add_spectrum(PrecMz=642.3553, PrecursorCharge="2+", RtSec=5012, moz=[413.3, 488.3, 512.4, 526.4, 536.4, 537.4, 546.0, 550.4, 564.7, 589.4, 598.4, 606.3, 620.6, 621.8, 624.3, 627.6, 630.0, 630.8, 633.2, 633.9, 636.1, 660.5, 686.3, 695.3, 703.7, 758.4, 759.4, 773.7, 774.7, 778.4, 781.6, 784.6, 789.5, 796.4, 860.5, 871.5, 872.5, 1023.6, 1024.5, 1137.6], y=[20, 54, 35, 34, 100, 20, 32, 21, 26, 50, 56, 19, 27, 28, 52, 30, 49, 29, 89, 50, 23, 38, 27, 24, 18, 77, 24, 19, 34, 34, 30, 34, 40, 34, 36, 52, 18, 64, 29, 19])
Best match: ALDILC(cam)PSGPIK - 99%
Modifications: carbamidomethylation on C6
Elemental formula: C57H98N14O17S
Theoretical neutral mass: 1282.6955 Da
Precursor mass error: +0.4 ppm
Intensity explained: 31%
Backbone bonds with an ion: 6 of 11
Source protein: Beta-galactosidase (GLB1, P16278)
Position in protein: 388-399
Protein's organism: Homo sapiens
Precursor neutral mass: 1282.696 Da
Termini: one end was not made by the enzyme
Ion assignments:
* 598.4 = y_6
* 758.4 = y_7
* 871.5 = y_8
* 550.4 = y_10²⁺
* 413.3 = b_4
* 526.4 = b_5
* 686.3 = b_6
* 1024.5 = b_10
* 1137.6 = b_11
* 633.2 = p-H2O²⁺
* 759.4 = y_7 13C
* 872.5 = y_8 13C

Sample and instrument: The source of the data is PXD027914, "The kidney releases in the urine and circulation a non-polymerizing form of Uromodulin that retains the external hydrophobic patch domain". The sample under study is from Homo sapiens. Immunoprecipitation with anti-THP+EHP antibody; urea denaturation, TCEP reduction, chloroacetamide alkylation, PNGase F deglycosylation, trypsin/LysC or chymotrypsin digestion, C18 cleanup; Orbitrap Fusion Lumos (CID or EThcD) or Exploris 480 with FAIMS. Sample details: method: Orbitrap Fusion Lumos, trypsin digest, CID. Digest: trypsin. Fragmentation by CID. Fragment masses are of low resolution, good to about 0.5 m/z.